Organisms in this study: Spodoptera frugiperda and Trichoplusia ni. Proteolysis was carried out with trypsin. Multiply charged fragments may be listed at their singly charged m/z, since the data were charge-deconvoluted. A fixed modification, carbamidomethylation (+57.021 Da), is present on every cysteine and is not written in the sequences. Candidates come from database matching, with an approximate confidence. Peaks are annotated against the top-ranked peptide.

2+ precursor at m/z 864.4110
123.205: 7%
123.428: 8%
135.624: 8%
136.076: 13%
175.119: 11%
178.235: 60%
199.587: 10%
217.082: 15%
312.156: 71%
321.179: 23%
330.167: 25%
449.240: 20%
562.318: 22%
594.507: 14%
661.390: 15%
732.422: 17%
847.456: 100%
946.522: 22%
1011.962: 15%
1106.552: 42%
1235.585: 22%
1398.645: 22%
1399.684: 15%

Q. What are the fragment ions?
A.
- 136.076: Imm-Y
- 217.082: b2
- 312.156: b3-H2O
- 321.179: y3
- 330.167: b3
- 449.240: y4
- 562.318: y5
- 661.390: y6
- 732.422: y7
- 847.456: y8
- 946.522: y9
- 1106.552: y10
- 1235.585: y11
- 1398.645: y12

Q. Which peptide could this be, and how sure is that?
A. DTLYECVN(+0.98)AVLQSSK 99%